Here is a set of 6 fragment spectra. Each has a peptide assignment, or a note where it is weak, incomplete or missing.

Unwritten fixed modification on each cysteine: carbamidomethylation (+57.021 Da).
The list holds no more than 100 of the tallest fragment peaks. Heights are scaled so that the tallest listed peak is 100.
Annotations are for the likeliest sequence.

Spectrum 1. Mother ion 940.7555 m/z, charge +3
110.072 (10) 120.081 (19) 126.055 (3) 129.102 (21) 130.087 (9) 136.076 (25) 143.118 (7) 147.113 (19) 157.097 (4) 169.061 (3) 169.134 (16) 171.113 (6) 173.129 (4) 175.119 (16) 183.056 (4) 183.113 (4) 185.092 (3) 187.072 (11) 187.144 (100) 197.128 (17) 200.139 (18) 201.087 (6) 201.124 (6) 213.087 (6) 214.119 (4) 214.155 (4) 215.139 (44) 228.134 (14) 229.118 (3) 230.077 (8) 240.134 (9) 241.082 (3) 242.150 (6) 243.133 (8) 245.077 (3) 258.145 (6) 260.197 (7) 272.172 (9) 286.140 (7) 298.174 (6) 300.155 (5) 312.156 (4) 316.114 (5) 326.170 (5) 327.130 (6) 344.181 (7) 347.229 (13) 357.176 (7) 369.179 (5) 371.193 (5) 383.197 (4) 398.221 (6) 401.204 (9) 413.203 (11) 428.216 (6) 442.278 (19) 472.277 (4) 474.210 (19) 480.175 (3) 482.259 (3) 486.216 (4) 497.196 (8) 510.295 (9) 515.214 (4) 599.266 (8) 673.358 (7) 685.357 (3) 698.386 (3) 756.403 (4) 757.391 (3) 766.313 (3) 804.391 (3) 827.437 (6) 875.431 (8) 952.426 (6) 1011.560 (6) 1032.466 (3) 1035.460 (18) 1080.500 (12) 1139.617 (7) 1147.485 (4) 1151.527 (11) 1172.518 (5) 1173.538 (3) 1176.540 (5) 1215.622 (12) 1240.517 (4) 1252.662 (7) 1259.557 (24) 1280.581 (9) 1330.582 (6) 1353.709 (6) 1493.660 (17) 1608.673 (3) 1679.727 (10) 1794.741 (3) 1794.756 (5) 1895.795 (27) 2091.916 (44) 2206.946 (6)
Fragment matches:
147.113: y(1) +K
260.197: y(2) +L
347.229: y(3) +S
510.295: y(4) +Y
673.358: y(5) +Y
804.391: y(6) +M
875.431: y(7) +A
1035.460: y(8) +C
1172.518: y(9) +H
1259.557: y(10) +S
1330.582: y(11) +A
1493.660: y(12) +Y
1608.673: y(13) +D
1679.727: y(14) +A
1794.741: y(15) +D
1895.795: y(16) +T
2091.916: y(18) +PV
2206.946: y(19) +D
215.139: b(2) +TL
344.181: b(3) +E
401.204: b(4) +G
129.102: y(1)-H2O
130.087: y(1)-NH3
197.128: b(2)-H2O
326.170: b(3)-H2O
383.197: b(4)-H2O
482.259: b(5)-H2O
1147.485: b(21)-NH3(2+)
187.144: a(2)
157.097: GV internal
169.061: EG-H2O internal
173.129: VT-CO internal
183.113: VT-H2O internal
185.092: DP-CO internal
187.072: EG internal
201.124: VT internal
213.087: DP internal
214.119: VN internal
230.077: ND internal
243.133: LE internal
286.140: EGV internal
298.174: PVT internal
300.155: LEG internal
312.156: DPV internal
327.130: NDP internal
413.203: DPVT internal
599.266: PVTDAD internal
110.072: immonium H
136.076: immonium Y
Suggested sequence: TLEGVNDPVTDADYASHCAMYYSLK
Assignment confidence: secure, 99%
Monoisotopic mass: 2819.2418 Da
Mass error: +1.0 ppm
Matched intensity: 62%

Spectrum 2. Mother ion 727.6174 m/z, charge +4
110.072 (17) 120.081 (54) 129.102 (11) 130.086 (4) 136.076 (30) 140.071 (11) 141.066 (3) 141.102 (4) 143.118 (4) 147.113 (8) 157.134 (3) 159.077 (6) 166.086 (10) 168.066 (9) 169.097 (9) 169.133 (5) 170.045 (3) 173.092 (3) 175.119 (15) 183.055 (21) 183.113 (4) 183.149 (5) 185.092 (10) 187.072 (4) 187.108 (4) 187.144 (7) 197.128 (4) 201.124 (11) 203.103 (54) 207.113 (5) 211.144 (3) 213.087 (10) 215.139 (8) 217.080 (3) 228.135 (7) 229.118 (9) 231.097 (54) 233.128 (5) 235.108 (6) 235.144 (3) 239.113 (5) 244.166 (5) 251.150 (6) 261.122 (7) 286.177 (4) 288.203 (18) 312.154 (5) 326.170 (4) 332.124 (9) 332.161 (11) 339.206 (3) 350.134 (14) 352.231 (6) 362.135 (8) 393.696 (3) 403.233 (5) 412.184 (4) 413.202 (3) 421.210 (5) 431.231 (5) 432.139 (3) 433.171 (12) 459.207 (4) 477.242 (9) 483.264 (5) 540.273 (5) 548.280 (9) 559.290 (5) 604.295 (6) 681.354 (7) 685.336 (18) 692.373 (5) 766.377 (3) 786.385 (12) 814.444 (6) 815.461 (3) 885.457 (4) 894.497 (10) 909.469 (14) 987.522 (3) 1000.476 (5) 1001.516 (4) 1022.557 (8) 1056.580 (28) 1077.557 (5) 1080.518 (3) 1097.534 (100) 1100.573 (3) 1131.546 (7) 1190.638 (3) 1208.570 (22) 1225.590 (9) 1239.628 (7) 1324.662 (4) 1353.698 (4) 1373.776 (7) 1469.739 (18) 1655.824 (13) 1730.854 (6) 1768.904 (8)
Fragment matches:
175.119: y(1) +R
477.242: y(5)
548.280: y(6) +A
685.336: y(7) +H
229.118: y(7)(3+)
786.385: y(8) +T
393.696: y(8)(2+)
885.457: y(9) +V
1000.476: y(10) +D
1097.534: y(11) +P
1225.590: y(12) +Q
1324.662: y(13) +V
1655.824: y(16) +PAY
1768.904: y(17) +L
231.097: b(2) +TE
459.207: b(4) +ID
1080.518: y(11)-NH3
540.273: y(11)-H2O(2+)
1208.570: y(12)-NH3
604.295: y(12)-H2O(2+)
213.087: b(2)-H2O
326.170: b(3)-H2O
203.103: a(2)
141.066: AS-H2O internal
141.102: PA-CO internal
159.077: AS internal
169.097: PA internal
183.113: LS-H2O internal
183.149: LP-CO internal
187.144: LT-CO internal
197.128: LT-H2O internal
201.124: LS internal
207.113: AY-CO internal
211.144: LP internal
215.139: LT internal
217.080: SE internal
228.135: VQ internal
235.108: AY internal
239.113: TH internal
251.150: HL internal
312.154: PDV internal
332.161: PAY internal
413.202: PDVT internal
431.231: PAYV internal
559.290: PAYVQ internal
110.072: immonium H
136.076: immonium Y
Suggested sequence: TEIDLSELTHLPAYVQPDVTHASSGAR
Assignment confidence: secure, 99%
Monoisotopic mass: 2906.4410 Da
Mass error: -0.2 ppm
Matched intensity: 56%

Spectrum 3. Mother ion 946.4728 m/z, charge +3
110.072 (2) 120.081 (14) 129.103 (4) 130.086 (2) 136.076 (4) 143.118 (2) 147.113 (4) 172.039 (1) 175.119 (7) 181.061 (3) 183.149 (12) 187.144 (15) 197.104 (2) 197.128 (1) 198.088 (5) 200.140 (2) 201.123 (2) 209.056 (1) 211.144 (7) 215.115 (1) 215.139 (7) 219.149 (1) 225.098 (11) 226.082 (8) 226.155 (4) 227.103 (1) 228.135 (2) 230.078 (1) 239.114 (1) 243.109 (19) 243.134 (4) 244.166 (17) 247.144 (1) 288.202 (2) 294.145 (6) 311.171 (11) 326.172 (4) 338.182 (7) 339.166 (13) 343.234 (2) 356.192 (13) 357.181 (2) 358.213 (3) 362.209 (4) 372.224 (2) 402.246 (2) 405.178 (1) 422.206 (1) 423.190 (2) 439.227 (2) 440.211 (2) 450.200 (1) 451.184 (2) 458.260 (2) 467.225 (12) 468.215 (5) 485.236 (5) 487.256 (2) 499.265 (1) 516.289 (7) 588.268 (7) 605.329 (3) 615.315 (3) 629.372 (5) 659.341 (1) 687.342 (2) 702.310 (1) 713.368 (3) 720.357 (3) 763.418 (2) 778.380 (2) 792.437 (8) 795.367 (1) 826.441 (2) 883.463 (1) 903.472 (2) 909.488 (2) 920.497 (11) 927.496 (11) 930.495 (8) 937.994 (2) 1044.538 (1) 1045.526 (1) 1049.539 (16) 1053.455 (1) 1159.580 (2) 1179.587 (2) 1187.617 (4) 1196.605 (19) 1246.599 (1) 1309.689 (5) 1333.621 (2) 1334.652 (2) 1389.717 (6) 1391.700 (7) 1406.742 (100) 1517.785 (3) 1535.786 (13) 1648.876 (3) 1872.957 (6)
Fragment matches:
147.113: y(1) +K
244.166: y(2) +P
343.234: y(3) +V
458.260: y(4) +D
605.329: y(5) +F
720.357: y(6) +D
930.495: y(8) +PI
1044.538: y(9) +N
1246.599: y(11) +SD
1333.621: y(12) +S
215.139: b(2) +TI
362.209: b(3) +F
826.441: b(7)
927.496: b(8) +T
1187.617: b(10) +PY
1391.700: b(12) +FG
129.103: y(1)-H2O
130.086: y(1)-NH3
226.155: y(2)-H2O
197.128: b(2)-H2O
909.488: b(8)-H2O
687.342: b(12)-H2O(2+)
187.144: a(2)
326.172: PID internal
440.211: DNPI internal
467.225: LDHT internal
588.268: PIDFD internal
110.072: immonium H
120.081: immonium F
136.076: immonium Y
Suggested sequence: TIFVLDHTPYFGISSDNPIDFDVPK
Assignment confidence: secure, 99%
Monoisotopic mass: 2836.3960 Da
Mass error: +0.2 ppm
Matched intensity: 27%

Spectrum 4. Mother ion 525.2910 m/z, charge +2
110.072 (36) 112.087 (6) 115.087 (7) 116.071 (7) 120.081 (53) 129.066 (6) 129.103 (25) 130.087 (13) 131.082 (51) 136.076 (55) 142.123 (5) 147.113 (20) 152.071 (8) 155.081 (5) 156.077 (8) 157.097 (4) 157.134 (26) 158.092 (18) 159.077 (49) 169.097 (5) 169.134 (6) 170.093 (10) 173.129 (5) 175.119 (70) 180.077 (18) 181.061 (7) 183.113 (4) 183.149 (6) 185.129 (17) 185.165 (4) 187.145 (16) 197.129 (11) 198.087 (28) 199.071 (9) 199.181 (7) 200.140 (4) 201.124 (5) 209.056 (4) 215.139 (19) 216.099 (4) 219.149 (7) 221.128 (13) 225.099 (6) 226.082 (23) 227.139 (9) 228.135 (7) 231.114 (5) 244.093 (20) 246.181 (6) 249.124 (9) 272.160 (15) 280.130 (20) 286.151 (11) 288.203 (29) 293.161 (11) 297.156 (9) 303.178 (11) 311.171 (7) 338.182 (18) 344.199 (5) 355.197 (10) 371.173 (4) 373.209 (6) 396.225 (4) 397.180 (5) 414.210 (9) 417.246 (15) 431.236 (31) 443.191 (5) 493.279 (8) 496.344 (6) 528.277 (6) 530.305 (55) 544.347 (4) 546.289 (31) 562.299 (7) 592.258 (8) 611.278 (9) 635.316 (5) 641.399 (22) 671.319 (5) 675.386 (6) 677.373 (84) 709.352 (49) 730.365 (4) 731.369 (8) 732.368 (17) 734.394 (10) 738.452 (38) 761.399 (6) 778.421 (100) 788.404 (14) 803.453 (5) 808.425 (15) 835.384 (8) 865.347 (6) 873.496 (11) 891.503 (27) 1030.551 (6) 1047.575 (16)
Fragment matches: none
Suggested sequence: no peptide assigned

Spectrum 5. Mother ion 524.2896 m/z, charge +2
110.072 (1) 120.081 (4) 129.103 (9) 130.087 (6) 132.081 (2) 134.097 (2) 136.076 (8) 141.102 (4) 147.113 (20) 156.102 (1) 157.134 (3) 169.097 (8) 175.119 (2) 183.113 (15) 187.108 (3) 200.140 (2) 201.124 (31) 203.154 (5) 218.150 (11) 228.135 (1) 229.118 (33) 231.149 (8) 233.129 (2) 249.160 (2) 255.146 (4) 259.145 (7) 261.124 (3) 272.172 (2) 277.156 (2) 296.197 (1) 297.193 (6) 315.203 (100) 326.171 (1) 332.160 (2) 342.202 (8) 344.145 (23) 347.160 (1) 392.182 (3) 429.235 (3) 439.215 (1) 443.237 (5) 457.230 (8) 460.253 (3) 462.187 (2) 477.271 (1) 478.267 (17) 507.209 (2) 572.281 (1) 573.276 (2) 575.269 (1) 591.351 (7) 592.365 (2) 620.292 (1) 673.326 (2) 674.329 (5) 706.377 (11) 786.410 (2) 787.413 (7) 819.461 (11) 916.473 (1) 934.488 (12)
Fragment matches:
147.113: y(1) +K
218.150: y(2) +A
315.203: y(3) +P
478.267: y(4) +Y
591.351: y(5) +L
706.377: y(6) +D
819.461: y(7) +L
934.488: y(8) +D
229.118: b(2) +ID
342.202: b(3) +L
457.230: b(4) +D
129.103: y(1)-H2O
130.087: y(1)-NH3
200.140: y(2)-H2O
297.193: y(3)-H2O
460.253: y(4)-H2O
916.473: y(8)-H2O
439.215: b(4)-H2O
201.124: a(2)
429.235: a(4)
141.102: PA-CO internal
169.097: PA internal
233.129: YP-CO internal
249.160: LY-CO internal
261.124: YP internal
277.156: LY internal
332.160: YPA internal
344.145: DLD internal
392.182: DLY internal
136.076: immonium Y
Suggested sequence: IDLDLYPAK
Assignment confidence: secure, 99%
Monoisotopic mass: 1046.5648 Da
Mass error: -0.2 ppm
Matched intensity: 78%
Source protein: Nucleolar protein 14 homolog (LOC118270217, A0A9R0D6I3)
Position in protein: 840-848

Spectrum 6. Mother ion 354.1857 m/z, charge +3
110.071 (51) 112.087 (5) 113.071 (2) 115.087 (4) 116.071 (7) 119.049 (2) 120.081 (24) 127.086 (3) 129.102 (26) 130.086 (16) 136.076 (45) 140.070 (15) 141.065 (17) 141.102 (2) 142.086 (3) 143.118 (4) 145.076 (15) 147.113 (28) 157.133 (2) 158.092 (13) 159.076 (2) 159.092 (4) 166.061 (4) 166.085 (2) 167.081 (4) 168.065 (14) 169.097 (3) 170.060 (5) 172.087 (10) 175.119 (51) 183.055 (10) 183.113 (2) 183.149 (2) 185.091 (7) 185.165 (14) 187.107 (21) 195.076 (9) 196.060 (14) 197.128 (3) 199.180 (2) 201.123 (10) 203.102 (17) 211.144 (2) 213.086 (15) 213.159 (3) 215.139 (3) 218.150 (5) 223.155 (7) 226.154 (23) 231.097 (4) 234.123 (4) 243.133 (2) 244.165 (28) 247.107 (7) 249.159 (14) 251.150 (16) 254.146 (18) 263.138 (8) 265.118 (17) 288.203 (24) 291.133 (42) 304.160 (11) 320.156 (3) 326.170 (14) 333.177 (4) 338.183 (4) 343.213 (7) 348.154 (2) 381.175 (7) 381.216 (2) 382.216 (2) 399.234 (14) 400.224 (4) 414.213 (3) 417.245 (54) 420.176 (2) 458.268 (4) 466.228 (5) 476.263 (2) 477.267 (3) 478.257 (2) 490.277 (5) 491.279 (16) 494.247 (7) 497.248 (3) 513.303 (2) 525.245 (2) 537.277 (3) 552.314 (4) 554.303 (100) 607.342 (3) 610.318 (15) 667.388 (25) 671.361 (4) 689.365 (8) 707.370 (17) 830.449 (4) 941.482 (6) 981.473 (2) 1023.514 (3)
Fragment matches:
175.119: y(1) +R
304.160: y(2) +E
417.245: y(3) +L
554.303: y(4) +H
667.388: y(5) +L
830.449: y(6) +Y
231.097: b(2) +TE
158.092: y(1)-NH3
399.234: y(3)-H2O
537.277: y(4)-NH3
941.482: y(7)-H2O
213.086: b(2)-H2O
203.102: a(2)
414.213: YLH internal
110.071: immonium H
112.087: immonium R-NH3
136.076: immonium Y
Suggested sequence: TEYLHLER
Assignment confidence: secure, 98%
Monoisotopic mass: 1059.5349 Da
Mass error: +0.3 ppm
Matched intensity: 38%

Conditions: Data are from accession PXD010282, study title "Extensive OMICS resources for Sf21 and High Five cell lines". Species in the dataset: Spodoptera frugiperda and Trichoplusia ni. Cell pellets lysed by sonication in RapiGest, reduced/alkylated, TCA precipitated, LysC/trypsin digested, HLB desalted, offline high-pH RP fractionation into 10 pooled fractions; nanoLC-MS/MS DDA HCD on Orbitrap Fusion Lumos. Digestion of the proteins employed trypsin. Fragment peaks have been charge-reduced to 1+ wherever their charge could be determined.